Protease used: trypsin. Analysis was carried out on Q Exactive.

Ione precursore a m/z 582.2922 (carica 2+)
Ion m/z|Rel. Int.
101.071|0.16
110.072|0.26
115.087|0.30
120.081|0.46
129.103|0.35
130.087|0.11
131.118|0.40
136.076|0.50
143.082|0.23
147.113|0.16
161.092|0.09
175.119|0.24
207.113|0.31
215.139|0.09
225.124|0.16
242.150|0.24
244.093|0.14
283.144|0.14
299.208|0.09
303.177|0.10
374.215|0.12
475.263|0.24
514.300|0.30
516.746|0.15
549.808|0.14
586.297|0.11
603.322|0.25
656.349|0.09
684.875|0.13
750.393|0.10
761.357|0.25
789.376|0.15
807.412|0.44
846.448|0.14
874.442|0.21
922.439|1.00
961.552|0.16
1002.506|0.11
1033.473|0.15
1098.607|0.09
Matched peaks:
* 175.119 = y(1) +R
* 303.177 = y(3) +AG
* 374.215 = y(4) +A
* 475.263 = y(5) +T
* 603.322 = y(6) +Q
* 750.393 = y(7) +F
* 807.412 = y(8) +G
* 922.439 = y(9) +D
* 242.150 = b(2) +LQ
* 586.297 = y(6)-NH3
* 1033.473 = y(10)-NH3
* 516.746 = y(10)-H2O 2+
* 225.124 = b(2)-NH3
* 115.087 = internal-AA-CO
* 143.082 = internal-AA
* 244.093 = internal-QD
* 101.071 = imm. Q
* 120.081 = imm. F
Peptide matches: {"LQDGFQTAAGR": 0.90}
Theoretical neutral mass: 1162.5731 Da; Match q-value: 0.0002